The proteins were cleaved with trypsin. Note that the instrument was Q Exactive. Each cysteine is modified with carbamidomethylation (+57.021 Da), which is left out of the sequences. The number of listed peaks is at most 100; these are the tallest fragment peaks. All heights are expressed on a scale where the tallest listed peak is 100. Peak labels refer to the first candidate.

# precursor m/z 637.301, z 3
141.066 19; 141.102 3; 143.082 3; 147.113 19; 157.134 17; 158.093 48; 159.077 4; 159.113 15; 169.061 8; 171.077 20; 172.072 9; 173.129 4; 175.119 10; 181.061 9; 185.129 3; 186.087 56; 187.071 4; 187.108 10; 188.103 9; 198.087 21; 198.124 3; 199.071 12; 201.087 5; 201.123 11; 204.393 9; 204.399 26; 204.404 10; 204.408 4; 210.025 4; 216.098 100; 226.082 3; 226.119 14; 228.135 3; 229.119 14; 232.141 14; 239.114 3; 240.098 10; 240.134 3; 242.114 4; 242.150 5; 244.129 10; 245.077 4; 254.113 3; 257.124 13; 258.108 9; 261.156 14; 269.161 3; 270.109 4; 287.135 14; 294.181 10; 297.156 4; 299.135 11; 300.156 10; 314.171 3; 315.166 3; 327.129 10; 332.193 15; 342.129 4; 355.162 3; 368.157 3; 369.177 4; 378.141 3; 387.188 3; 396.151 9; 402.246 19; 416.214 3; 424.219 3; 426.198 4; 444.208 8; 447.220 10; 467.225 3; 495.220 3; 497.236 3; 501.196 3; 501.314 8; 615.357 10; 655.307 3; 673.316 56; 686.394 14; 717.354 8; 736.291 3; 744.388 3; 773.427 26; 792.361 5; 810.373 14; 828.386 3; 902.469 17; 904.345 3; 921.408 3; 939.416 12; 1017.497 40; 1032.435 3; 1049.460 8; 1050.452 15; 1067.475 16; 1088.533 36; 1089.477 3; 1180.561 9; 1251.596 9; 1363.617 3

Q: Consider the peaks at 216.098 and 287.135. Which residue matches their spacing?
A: Observed 71.037, residue mass 71.037, matched to alanine (A).

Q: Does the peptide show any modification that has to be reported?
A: No, none to report.

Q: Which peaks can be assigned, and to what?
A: y1+ at 147.113 | y2+ at 261.156 | y3+ at 332.193 | y4+ at 447.220 | y6+ at 673.316 | y7+ at 810.373 | y8+ at 939.416 | y9+ at 1067.475 | y10+ at 1180.561 | y11+ at 1251.596 | b2+ at 216.098 | b3+ at 287.135 | y2-NH3+ at 244.129 | y3-NH3+ at 315.166 | y6-H2O+ at 655.307 | y7-H2O+ at 792.361 | y8-H2O+ at 921.408 | y9-H2O+ at 1049.460 | y9-NH3+ at 1050.452 | y12-NH3+ at 1363.617 | b2-H2O+ at 198.087 | b2-NH3+ at 199.071 | b3-NH3+ at 270.109 | b4-NH3+ at 327.129 | a2+ at 188.103 | int. VEA at 300.156 | int. EAI at 314.171 | int. PED at 342.129 | int. SVEA at 387.188

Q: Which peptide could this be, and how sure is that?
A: {"TNAGSVEAIQEHPEDANK": 0.99}

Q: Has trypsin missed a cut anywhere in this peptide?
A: None were missed.

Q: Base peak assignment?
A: The ion observed at m/z 216.098 is b2+. It represents the first 2 residues (TN), charge 1+.

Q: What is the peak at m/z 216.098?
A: m/z 216.098 represents b2+, namely the first 2 residues (TN), charge 1+.

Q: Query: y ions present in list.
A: y1, y2, y3, y4, y6, y7, y8, y9, y10 and y11.